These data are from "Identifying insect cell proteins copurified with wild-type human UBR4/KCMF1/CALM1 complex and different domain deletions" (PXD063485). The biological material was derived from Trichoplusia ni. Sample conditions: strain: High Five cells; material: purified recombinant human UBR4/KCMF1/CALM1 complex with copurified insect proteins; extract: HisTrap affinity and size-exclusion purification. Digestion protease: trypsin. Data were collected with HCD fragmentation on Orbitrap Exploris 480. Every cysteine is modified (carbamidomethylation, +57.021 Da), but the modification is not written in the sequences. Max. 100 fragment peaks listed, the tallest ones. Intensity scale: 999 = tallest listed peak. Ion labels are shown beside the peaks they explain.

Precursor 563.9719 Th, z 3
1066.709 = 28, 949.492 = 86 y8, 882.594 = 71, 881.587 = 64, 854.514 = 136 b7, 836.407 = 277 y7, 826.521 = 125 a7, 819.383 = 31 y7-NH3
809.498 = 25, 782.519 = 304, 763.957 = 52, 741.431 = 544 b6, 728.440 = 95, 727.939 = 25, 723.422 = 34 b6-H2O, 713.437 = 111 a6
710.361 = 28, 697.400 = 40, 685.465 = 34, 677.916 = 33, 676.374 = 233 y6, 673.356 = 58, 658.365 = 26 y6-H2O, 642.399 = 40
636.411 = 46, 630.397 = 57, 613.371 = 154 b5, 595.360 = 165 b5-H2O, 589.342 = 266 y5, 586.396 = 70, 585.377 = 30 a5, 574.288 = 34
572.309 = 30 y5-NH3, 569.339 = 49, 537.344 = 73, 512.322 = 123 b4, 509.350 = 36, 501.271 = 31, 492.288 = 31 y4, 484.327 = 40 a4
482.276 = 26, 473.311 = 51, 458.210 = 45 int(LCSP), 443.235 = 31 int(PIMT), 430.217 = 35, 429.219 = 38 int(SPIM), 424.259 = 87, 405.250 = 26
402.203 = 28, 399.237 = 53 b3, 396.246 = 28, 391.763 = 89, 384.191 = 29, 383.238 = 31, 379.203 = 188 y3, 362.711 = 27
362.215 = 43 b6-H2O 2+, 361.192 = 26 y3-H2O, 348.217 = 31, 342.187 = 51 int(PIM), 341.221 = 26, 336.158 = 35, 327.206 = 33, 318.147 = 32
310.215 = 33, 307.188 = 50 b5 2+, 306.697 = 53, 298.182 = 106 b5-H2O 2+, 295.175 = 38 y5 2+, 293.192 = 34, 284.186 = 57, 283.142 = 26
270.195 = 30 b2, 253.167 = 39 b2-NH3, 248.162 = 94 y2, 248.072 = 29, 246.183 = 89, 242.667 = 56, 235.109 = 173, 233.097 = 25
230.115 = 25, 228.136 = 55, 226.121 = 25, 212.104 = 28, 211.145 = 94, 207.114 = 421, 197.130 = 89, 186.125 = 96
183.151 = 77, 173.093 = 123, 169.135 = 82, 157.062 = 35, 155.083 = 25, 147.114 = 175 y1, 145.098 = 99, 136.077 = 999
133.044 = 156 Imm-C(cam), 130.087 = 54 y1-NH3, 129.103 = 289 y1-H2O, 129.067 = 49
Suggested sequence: LRELTQLCSPIMTK
Estimated probability: 0.99
Lower-ranked matches: -
Mods: only the fixed ones; Formula: C72H128N20O22S2; Theoretical neutral mass: 1688.8953 Da; Precursor mass error: -0.9 ppm